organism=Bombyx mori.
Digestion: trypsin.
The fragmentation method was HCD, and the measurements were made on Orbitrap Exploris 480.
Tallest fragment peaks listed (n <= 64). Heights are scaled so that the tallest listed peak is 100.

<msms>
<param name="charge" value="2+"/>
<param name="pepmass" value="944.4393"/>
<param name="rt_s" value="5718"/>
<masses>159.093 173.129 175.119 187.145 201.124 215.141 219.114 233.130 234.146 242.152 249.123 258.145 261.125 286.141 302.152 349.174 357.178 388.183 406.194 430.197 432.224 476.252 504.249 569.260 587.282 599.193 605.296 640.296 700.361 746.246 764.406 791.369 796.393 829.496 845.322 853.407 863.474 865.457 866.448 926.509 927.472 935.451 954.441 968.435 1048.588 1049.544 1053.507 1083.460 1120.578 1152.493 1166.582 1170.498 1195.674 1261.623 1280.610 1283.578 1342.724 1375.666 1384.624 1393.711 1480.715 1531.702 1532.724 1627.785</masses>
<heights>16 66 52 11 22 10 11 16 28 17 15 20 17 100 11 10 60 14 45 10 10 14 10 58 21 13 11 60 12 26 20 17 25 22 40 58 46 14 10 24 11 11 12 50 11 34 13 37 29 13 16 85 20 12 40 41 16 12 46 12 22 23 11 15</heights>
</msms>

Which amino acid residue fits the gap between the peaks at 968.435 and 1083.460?
With a residue mass of 115.027, aspartate (D) matches the gap of 115.025.

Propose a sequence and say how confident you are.
DGLAFTLSDN(+0.98)GGVAYGDSK (very high, 99%)

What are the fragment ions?
234.146: y2, 349.174: y3, 406.194: y4, 569.260: y5, 640.296: y6, 796.393: y8, 853.407: y9, 968.435: y10, 1083.460: y11, 1170.498: y12, 1283.578: y13, 1384.624: y14, 1531.702: y15, 286.141: b3, 357.178: b4, 504.249: b5, 605.296: b6, 388.183: y4-H2O, 1152.493: y12-H2O, 587.282: b6-H2O, 700.361: b7-H2O, 258.145: a3, 476.252: a5, 173.129: int LS-CO, 187.145: int TL-CO, 201.124: int LS, 215.141: int TL, 219.114: int AF, 242.152: int GLA, 249.123: int FT

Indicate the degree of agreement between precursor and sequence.
m/z (calc) = 944.4340; error = +5.6 ppm.

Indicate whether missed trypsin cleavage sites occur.
Zero.

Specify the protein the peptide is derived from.
Uncharacterized protein (101746510, A0A8R2DMK0), residues 114 to 132.

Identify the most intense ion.
m/z 286.141 is b3: the first 3 residues (DGL), charge 1+.